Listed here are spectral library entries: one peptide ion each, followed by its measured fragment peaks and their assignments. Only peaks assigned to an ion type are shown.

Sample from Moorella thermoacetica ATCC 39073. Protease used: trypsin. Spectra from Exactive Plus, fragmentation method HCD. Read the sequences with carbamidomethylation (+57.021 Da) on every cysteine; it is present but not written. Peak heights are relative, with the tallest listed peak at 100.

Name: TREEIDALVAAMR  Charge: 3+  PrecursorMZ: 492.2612
102.055 7 imm. E
104.053 5 imm. M
112.087 4 imm. R-17
143.118 11 internal VA-28
157.133 16 internal AL-28
158.092 9 y(1)-17
159.076 3 internal DA-28
171.113 9 internal VA
175.119 40 y(1)
185.129 9 internal AL
185.165 13 internal LV-28
187.071 4 internal DA
201.123 7 internal ID-28
213.159 6 internal LV
229.119 4 internal ID
242.150 7 internal VAA
289.133 12 y(2)-17
306.159 9 y(2)
360.168 4 y(3)-17
377.196 30 y(3)
408.198 7 b(7)^2
431.206 4 y(4)-17
448.233 100 y(4)
516.242 15 b(4)
547.302 69 y(5)
629.323 7 b(5)
660.385 11 y(6)
731.419 5 y(7)
744.350 57 b(6)
787.391 3 a(7)
815.388 70 b(7)
900.476 15 a(8)
928.472 43 b(8)
Reliability: almost certain, 99%

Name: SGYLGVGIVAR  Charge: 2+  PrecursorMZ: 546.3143
86.097 27 imm. L/I
129.102 13 internal GV-28
136.076 100 imm. Y
143.118 2 internal LG-28
145.061 3 b(2)
157.097 3 internal GV
158.091 2 y(1)-17
171.112 3 internal LG
175.119 12 y(1)
193.096 1 internal GY-28
221.091 2 internal GY
246.156 3 y(2)
249.159 8 internal YL-28
270.180 2 internal LGV
277.154 2 internal YL
308.123 34 b(3)
327.203 2 internal LGVG
328.198 2 y(3)-17
334.176 2 internal GYL
345.224 5 y(3)
393.212 2 a(4)
421.208 1 b(4)
450.233 3 a(5)
458.308 4 y(4)
460.218 2 b(5)-18
478.229 2 b(5)
515.329 32 y(5)
537.308 1 p-18^2
614.398 12 y(6)
654.393 2 y(7)-17
671.418 68 y(7)
784.502 24 y(8)
Reliability: almost certain, 99%

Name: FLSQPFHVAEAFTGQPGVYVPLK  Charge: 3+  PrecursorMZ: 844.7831
183.148 13 internal PL-28
186.086 7 internal GQ
197.127 10 internal VP
211.143 10 internal PL
216.097 9 internal SQ
233.163 50 a(2)
249.122 8 internal FT
254.148 26 internal PGV
260.195 7 y(2)
261.158 27 b(2)
287.133 10 internal TGQ
357.247 100 y(3)
417.211 31 internal PGVY
436.763 34 y(8)^2
456.316 13 y(4)
481.256 7 internal PFHV
516.279 31 internal PGVYV
552.290 6 internal PFHVA
614.309 6 b(11)^2
619.379 17 y(5)
681.331 11 internal PFHVAE
718.449 6 y(6)
775.469 17 y(7)
857.420 9 b(7)
872.519 98 y(8)
899.434 11 b(17)-17^2
956.493 18 b(8)
1027.536 9 b(9)
1057.603 19 y(10)
1156.572 15 b(10)
1158.641 13 y(11)
1227.608 33 b(11)
1374.677 14 b(12)
1532.756 6 b(14)
1660.803 12 b(15)
Reliability: almost certain, 99%

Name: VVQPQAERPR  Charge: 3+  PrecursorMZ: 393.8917
84.045 31 imm. E-18
101.071 30 imm. Q
102.055 7 imm. E
112.087 8 imm. R-17
158.092 5 y(1)-17
171.149 66 a(2)
175.118 54 y(1)
199.143 15 b(2)
272.171 17 y(2)
418.720 5 y(7)-17^2
426.193 5 internal PQAE
427.235 100 y(7)^2
482.257 36 y(8)-18^2
482.751 68 y(8)-17^2
491.263 21 y(8)^2
540.794 19 y(9)^2
628.345 5 y(5)
Reliability: almost certain, 99%